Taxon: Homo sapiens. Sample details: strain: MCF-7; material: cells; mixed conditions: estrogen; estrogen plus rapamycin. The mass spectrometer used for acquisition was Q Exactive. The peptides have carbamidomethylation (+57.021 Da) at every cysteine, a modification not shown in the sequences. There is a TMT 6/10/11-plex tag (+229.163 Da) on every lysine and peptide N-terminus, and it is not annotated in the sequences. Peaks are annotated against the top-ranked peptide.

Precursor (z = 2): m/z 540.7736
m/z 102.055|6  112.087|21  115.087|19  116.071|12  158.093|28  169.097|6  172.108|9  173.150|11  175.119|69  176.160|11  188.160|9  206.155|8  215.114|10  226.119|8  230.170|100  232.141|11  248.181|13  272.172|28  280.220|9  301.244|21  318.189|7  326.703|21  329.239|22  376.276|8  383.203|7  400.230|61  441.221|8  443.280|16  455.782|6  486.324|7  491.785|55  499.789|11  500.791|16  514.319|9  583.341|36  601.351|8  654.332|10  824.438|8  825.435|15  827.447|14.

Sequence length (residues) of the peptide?
The peptide has 8 residues.

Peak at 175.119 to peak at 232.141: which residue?
Subtraction gives 57.022, which matches the residue mass of glycine (G) (57.021).

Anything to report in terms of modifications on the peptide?
Yes, report phosphorylation on S4.

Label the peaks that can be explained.
| m/z | ion |
|---|---|
| 112.09 | Imm-R-17 |
| 158.09 | y1-17 |
| 169.10 | PA internal |
| 175.12 | y1 |
| 215.11 | y2-17 |
| 226.12 | PAG internal |
| 230.17 | tag ion |
| 232.14 | y2 |
| 301.24 | a1 |
| 329.24 | b1 |
| 383.20 | y4-17 |
| 400.23 | y4 |
| 443.28 | b2 |
| 486.32 | a3 |
| 491.79 | p-98^2+ |
| 514.32 | b3 |
| 583.34 | b4-98 |
| 654.33 | y7-98 |

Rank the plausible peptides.
VNAS(+79.97)PAGR
Reliability: very strong, 99%
Close rivals: -

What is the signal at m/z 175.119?
m/z: 175.119 | Ion: y1 | Description: the last residue (R), charge 1+